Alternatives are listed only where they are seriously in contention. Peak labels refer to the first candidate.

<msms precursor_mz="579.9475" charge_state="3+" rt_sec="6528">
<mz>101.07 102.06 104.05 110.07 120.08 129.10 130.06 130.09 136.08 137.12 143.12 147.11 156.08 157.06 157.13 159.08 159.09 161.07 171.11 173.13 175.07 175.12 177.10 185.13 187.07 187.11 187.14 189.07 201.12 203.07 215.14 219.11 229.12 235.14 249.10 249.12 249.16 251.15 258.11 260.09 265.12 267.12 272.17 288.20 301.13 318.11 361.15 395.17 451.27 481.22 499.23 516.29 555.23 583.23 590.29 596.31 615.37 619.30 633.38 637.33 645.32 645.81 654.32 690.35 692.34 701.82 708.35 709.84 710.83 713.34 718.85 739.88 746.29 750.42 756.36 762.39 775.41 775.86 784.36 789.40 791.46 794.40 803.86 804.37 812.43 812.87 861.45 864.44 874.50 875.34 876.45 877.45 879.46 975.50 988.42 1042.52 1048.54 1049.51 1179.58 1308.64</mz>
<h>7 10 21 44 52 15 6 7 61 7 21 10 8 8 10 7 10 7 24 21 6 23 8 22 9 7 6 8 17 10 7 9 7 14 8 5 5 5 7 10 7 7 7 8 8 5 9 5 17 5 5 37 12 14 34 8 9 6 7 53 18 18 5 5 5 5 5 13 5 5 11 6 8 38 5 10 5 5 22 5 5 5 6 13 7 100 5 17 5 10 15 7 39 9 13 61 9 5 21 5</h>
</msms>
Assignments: 175.12 is y1, 288.20 is y2, 451.27 is y3, 637.33 is y5, 750.42 is y6, 879.46 is y7, 1042.52 is y8, 1179.58 is y9, 590.29 is y9^2, 654.32 is y10^2, 718.85 is y11^2, 784.36 is y12^2, 812.87 is y13^2, 171.11 is b2, 988.42 is b8, 861.45 is y7-H2O, 645.32 is y10-H2O^2, 645.81 is y10-NH3^2, 709.84 is y11-H2O^2, 803.86 is y13-H2O^2, 143.12 is a2, 159.08 is GE-CO internal, 161.07 is GM-CO internal, 187.07 is GE internal, 189.07 is GM internal, 258.11 is EQ internal, 301.13 is HY internal, 318.11 is GME internal, 395.17 is EQH internal, 101.07 is Imm-Q, 102.06 is Imm-E, 104.05 is Imm-M, 110.07 is Imm-H, 136.08 is Imm-Y
Leading candidate: LGMEQHYELGEYIR
Conf.: 99%
Mass error: +0.8 ppm | Explained intensity: 55% | Protein: Prostatic acid phosphatase (ACP3, P15309) | Species: Homo sapiens | Neutral mass: 1736.821 Da | Order not fixed by the main ion series: G10-E11

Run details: Organism(s): Homo sapiens. Experimental condition: material: prostate tissue, FFPE radical prostatectomy; extract: whole cell protein extract, FASP digest; method: super-SILAC spike-in, SAX fractionation, Q Exactive. The fragments were produced by HCD.